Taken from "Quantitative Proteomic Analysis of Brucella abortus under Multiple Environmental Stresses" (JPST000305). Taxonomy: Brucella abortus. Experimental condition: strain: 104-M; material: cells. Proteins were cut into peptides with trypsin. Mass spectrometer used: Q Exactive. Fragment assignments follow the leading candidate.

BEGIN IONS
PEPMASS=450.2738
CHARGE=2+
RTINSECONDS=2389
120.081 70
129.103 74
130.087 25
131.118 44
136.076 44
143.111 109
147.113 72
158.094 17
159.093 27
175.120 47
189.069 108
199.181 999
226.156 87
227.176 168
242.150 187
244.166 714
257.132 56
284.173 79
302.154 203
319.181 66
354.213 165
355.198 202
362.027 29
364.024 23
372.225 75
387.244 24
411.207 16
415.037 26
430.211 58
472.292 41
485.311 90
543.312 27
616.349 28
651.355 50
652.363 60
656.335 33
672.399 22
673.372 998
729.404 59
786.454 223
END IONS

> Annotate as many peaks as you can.
ion	m/z
y1	147.11
y2	244.17
y3	372.23
y4	485.31
y5	616.35
y6	673.37
y7	786.45
b2	227.18
y1-H2O	129.10
y1-NH3	130.09
y2-H2O	226.16
y3-H2O	354.21
y3-NH3	355.20
a2	199.18
int. GM	189.07
int. IQ	242.15
int. IGM	302.15
int. GMIQ	430.21

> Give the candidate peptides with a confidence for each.
IIGMIQPK - near certain

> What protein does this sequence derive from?
Hypothetical ATP-dependent protease La (BruAb2_0340, Q579B3), residues 56 to 63.